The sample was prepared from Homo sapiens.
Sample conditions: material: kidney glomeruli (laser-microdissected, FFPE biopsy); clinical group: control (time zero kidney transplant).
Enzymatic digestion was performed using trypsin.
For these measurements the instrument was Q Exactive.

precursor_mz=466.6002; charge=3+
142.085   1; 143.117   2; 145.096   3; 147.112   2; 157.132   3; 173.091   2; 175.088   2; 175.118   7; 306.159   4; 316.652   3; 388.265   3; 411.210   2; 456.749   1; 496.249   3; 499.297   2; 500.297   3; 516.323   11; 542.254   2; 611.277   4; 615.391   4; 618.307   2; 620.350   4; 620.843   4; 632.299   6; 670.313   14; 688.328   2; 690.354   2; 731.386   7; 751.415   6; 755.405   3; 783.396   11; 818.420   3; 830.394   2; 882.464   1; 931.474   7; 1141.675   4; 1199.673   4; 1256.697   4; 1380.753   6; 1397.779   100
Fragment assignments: none made
Top candidate: unassigned
Observed mass: 1396.779 Da